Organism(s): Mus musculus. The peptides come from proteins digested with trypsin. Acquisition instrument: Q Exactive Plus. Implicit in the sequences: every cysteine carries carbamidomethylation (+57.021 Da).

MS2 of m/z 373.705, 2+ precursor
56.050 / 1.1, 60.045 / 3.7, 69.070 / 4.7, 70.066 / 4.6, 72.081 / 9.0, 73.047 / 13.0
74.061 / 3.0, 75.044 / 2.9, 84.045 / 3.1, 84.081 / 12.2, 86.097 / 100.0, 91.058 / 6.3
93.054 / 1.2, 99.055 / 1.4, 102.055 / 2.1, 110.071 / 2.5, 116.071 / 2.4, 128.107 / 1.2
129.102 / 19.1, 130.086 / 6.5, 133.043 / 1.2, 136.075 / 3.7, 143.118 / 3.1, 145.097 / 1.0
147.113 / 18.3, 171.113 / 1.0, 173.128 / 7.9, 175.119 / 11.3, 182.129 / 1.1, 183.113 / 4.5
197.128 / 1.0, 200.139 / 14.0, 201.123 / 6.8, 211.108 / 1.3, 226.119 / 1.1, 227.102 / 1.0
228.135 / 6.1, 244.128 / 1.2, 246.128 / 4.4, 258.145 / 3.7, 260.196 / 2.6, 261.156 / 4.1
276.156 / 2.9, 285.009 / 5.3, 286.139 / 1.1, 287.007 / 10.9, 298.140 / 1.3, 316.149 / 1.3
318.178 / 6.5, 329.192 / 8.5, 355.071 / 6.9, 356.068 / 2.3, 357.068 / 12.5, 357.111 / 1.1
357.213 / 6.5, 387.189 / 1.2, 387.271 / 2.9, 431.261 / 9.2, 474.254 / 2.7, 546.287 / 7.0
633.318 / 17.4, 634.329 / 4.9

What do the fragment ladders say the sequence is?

With m/z 373.705 and charge 2+, the precursor has a neutral mass of 745.395 Da.

Start at 19.018 (water plus a proton) and follow the y series from the C-terminus:
y1 147.113: +128.095 = K
y2 261.156: +114.043 = N
y3 318.178: +57.022 = G
y4 431.261: +113.083 = L/I
y5 546.287: +115.026 = D
y6 633.318: +87.031 = S
MH+ exceeds the last y ion by 113.08, corresponding to L/I

b ions, from the N-terminus, starting at a proton (1.007):
b2 201.123: +200.116 = a gap that may be L/I + S, or T + V (this step gives no order)
b3 316.149: +115.026 = D

The matched peptide is ISDLGNK, calculated mass 745.397 Da. Telling L from I takes more than these masses.

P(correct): 0.99
Peak identities:
- 147.113: y1
- 261.156: y2
- 318.178: y3
- 431.261: y4
- 546.287: y5
- 633.318: y6
- 201.123: b2
- 316.149: b3
- 129.102: y1-H2O
- 130.086: y1-NH3
- 244.128: y2-NH3
- 183.113: b2-H2O
- 298.140: b3-H2O
- 173.128: a2
- 143.118: internal-LG-CO
- 171.113: internal-LG
- 286.139: internal-DLG
- 60.045: immonium S
- 84.081: immonium K-NH3
- 86.097: immonium L/I